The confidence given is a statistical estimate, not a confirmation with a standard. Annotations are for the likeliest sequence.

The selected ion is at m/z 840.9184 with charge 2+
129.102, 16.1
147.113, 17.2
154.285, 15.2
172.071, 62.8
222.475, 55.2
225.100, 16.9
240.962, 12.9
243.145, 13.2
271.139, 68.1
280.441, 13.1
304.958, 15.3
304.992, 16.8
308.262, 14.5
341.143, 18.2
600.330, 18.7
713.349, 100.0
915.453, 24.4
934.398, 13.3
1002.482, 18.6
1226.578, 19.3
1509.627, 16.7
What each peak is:
mz,ion
147.11,y1 +K
600.33,y5
915.45,y8 +PMS
1002.48,y9 +S
1226.58,y11 +SH
172.07,b2 +GN
271.14,b3 +V
129.10,y1-H2O
243.15,a3
341.14,internal PEN
Matches:
1) GNVLASHSPMSPENIK	90%
Modified residues: none | Formula: C71H117N21O24S | Calculated mass: 1679.8301 Da | Precursor mass error: -4.7 ppm | Explained intensity: 49% | Source protein: Dedicator of cytokinesis protein 3 (Dock3, Q8CIQ7) | Position in protein: 1645-1660 | Species: Mus musculus | Observed mass: 1679.822 Da | Stretches of unproven order: G1-N2, L4-A5, S6-H7, P9-S11, P12-I15

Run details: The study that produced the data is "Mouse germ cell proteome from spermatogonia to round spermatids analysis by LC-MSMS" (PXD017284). The sample was sourced from Mus musculus. Conditions of this sample: material: male germ cells; fraction: fraction 3. Digested with trypsin. Tandem mass spectra were obtained on Q Exactive HF by means of HCD fragmentation.